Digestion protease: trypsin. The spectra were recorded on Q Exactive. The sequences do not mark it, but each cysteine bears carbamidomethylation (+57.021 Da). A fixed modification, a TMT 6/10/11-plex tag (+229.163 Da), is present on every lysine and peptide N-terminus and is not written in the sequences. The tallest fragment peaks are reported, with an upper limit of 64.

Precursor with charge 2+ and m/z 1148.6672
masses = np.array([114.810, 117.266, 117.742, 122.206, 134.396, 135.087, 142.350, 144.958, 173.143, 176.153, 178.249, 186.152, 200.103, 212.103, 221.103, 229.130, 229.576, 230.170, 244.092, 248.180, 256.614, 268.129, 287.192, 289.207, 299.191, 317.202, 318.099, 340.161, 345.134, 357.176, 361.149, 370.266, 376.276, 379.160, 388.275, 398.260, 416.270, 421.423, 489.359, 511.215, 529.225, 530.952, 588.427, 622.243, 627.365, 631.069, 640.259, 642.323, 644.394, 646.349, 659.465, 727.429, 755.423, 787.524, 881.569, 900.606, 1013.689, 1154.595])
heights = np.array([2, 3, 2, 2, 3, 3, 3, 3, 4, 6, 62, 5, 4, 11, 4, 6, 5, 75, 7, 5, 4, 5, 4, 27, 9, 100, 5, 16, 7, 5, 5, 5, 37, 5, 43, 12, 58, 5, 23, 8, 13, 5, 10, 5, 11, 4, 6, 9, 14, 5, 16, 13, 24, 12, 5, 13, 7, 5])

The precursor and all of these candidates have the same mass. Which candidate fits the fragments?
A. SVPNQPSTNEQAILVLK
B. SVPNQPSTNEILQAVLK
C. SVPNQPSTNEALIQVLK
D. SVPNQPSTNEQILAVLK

The answer is B. Number of matched b and y ions: 9 for A, 12 for B, 9 for C and 10 for D.

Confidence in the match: very high
Ion assignments: 200.103 (int. QA); 212.103 (int. PN); 230.170 (cleaved tag); 244.092 (int. NE); 289.207 (a1); 317.202 (b1); 340.161 (int. PNQ); 357.176 (int. NEI); 376.276 (y1); 388.275 (a2); 398.260 (b2-18); 416.270 (b2); 489.359 (y2); 529.225 (int. PSTNE); 588.427 (y3); 627.365 (b4); 659.465 (y4); 727.429 (a5); 755.423 (b5); 787.524 (y5); 900.606 (y6); 1013.689 (y7); 1154.595 (b9)